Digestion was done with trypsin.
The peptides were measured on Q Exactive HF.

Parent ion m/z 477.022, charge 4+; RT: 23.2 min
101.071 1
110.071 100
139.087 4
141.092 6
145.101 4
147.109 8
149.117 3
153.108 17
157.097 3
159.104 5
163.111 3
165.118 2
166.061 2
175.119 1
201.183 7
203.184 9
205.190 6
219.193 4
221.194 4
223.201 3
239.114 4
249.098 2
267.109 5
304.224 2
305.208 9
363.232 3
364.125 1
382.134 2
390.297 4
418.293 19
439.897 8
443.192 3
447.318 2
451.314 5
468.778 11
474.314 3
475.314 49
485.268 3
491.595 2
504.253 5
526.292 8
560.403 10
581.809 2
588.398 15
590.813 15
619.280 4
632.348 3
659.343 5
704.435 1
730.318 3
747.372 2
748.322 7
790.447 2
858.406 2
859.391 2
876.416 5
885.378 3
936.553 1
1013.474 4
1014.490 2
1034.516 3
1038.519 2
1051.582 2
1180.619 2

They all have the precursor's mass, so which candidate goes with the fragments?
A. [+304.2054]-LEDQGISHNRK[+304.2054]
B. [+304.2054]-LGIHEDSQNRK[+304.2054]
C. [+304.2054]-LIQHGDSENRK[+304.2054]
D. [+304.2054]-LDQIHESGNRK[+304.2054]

The answer is B.

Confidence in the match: 99%
What each peak is:
- 451.314: y1
- 936.553: y5
- 468.778: y5^2+
- 1051.582: y6
- 526.292: y6^2+
- 1180.619: y7
- 590.813: y7^2+
- 659.343: y8^2+
- 439.897: y8^3+
- 418.293: b1
- 475.314: b2
- 588.398: b3
- 363.232: b4^2+
- 485.268: b6^2+
- 704.435: y3-NH3
- 581.809: y7-H2O^2+
- 390.297: a1
- 447.318: a2
- 560.403: a3
- 239.114: internal HE-CO
- 249.098: internal HE-H2O
- 267.109: internal HE
- 364.125: internal HED-H2O
- 382.134: internal HED
- 101.071: immonium Q
- 110.071: immonium H